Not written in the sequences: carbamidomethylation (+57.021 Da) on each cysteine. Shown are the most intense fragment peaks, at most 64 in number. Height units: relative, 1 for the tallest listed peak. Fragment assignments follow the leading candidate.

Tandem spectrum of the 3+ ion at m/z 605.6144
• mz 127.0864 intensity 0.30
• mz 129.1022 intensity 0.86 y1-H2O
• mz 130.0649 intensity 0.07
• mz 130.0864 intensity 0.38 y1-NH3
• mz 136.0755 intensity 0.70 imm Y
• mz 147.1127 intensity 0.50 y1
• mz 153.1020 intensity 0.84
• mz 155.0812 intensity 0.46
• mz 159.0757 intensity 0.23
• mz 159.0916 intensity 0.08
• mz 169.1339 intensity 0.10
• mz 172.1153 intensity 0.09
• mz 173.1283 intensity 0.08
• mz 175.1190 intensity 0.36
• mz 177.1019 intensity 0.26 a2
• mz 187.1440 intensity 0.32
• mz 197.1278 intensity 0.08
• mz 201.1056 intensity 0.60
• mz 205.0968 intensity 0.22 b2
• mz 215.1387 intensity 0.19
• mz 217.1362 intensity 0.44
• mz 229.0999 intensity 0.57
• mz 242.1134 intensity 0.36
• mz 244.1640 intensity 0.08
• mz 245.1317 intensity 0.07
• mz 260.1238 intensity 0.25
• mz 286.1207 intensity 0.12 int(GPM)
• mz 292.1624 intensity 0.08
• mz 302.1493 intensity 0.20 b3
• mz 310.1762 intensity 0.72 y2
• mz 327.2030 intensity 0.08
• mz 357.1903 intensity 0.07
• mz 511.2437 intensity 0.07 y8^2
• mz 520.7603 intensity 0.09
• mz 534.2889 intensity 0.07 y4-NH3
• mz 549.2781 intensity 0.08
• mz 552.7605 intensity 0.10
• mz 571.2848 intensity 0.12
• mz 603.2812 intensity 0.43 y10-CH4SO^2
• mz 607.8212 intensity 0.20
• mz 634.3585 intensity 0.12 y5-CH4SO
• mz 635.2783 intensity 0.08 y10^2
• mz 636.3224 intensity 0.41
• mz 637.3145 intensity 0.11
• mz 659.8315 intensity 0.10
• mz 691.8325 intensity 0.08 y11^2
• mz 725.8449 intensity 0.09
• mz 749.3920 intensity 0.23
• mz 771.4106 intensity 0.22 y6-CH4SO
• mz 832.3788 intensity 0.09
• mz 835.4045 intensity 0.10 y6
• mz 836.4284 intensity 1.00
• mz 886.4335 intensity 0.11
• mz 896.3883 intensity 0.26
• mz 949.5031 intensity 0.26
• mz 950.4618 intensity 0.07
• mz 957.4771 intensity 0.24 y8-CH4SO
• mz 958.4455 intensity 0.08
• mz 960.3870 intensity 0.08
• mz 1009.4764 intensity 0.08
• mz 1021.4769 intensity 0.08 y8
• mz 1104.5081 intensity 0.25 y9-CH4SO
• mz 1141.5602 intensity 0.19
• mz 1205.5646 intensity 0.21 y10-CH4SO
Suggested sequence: FGPMITM[Oxidation]ADHM[Oxidation]QIYK
ID confidence: good, 95%
Formula: C80H123N19O23S3; Theoretical neutral mass: 1813.8201 Da; Share of listed intensity explained: 38%; Cleavages seen: 8 of 14; Order not shown by the fragments: F1-G2, T6-M7, A8-D9, H10-I13
Apparently also in the isolation window: TGTLSLSTAAMR (2+), giving b2 159.0757, y1 175.1190, b3 260.1238, y5 549.2781, y7 749.3920, y8 836.4284

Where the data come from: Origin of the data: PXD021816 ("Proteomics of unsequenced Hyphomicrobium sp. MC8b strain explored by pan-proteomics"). This sample is of Hyphomicrobium sp. MC8b origin. Recorded for this sample: strain: MC8b; material: cells; medium: mineral minimal medium; time: exponential phase; genome: PRJEB40967. Protease: trypsin. MS/MS acquired on Q Exactive HF.